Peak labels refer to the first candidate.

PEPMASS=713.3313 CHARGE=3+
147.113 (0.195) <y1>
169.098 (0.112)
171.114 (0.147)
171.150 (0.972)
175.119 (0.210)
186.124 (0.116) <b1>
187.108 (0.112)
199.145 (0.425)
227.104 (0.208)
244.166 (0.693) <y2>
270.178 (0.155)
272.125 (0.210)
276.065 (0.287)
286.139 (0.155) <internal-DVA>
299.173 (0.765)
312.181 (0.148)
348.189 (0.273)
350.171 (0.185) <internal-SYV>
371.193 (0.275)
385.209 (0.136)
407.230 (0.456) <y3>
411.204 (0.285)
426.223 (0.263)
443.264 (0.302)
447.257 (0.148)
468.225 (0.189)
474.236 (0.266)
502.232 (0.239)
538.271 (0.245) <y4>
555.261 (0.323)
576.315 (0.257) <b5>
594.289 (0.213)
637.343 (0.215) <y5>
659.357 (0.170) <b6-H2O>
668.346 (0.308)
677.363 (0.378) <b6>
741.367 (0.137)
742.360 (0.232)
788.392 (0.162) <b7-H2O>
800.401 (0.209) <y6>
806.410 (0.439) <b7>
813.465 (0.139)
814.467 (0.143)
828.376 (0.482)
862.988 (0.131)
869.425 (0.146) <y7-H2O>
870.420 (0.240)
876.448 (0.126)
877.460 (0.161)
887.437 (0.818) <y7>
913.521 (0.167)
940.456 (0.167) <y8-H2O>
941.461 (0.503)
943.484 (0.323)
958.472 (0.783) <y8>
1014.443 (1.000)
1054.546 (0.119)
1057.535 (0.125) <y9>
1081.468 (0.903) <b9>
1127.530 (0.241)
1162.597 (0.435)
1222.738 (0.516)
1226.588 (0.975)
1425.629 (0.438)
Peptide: (+57.02)-KFGSVTEC(+57.02)DVASYVMYPK
P(correct): 0.60
Runners-up: K(+57.02)FGSVTEC(+57.02)DVASYVMYPK, 0.30
Protein match: Pyruvate carboxylase (SMACR_05967, A0A8S8ZUM7)
Measured neutral mass: 2136.972 Da

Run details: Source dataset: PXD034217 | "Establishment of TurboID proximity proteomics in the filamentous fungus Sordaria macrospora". Source species: Sordaria macrospora. Recorded for this sample: material: mycelium; medium: Sordaria Westergaard's medium with 50 nM biotin and 40 mg/L arginine; time: 4 days growth; treatment: biotin boost 10 µM, 30 min; extract: biotin affinity purification (Strep-Tactin). The peptides come from proteins digested with trypsin. Spectra from Q Exactive HF. These are deconvoluted peaks, so an ion of higher charge, the precursor included, can appear at its 1+ m/z.